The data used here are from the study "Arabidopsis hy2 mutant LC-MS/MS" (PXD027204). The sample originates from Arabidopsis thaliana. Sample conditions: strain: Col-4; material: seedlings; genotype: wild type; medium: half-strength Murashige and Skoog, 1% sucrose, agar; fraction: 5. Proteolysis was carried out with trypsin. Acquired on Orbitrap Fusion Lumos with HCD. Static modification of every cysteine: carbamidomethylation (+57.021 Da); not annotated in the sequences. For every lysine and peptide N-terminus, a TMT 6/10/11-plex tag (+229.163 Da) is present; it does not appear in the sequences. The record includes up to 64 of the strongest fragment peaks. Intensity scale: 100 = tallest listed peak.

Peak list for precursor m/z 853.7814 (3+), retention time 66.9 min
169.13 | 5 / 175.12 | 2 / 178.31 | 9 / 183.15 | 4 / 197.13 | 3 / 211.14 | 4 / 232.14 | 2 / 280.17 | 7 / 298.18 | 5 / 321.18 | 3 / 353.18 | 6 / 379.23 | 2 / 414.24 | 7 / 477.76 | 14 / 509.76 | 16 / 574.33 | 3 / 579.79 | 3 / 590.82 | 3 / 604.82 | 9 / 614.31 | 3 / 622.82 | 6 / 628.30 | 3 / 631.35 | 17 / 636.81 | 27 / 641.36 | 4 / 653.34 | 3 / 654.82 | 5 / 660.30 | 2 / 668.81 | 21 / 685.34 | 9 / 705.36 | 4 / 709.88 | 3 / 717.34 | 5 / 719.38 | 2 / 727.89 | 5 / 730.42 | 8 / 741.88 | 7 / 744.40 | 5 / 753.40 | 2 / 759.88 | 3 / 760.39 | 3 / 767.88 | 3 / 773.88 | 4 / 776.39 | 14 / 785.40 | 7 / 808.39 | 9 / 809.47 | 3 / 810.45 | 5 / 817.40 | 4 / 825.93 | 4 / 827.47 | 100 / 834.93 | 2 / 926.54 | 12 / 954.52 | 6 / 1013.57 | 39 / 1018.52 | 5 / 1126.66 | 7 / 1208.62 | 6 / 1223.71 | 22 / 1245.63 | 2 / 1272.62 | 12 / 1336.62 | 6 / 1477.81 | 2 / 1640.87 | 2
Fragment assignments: [(175.12, "y1 +R"), (232.14, "y2 +G"), (574.33, "y6"), (631.35, "y7 +G"), (730.42, "y8 +V"), (827.47, "y9 +P"), (414.24, "y9^2"), (926.54, "y10 +V"), (1013.57, "y11 +S"), (1126.66, "y12 +L"), (1223.71, "y13 +P"), (705.36, "b4"), (353.18, "b4^2"), (1018.52, "b7 +VVD"), (509.76, "b7^2"), (1336.62, "b10 +M(+15.99)GN"), (668.81, "b10^2"), (717.34, "b11^2 +P"), (773.88, "b12^2 +L"), (817.40, "b13^2 +S"), (809.47, "y9-H2O"), (810.45, "y9-NH3"), (1477.81, "y16-CH4SO"), (641.36, "b4-CH4SO"), (954.52, "b7-CH4SO"), (1272.62, "b10-CH4SO"), (660.30, "b10-NH3^2"), (808.39, "b13-H2O^2"), (169.13, "internal-VP-CO"), (183.15, "internal-PL-CO"), (197.13, "internal-VP"), (211.14, "internal-PL"), (280.17, "internal-PLS-H2O"), (298.18, "internal-PLS")]
Assignment: RGM(+15.99)DVVDM(+15.99)GNPLSVPVGGATLGR [99%]
Modified residues: oxidation on M3 and oxidation on M8
Calculated mass: 2558.3148 Da
Bond coverage: 12 of 22
Residues whose order the peaks leave open: R1-D4, V5-D7, M8-N10, G18-L21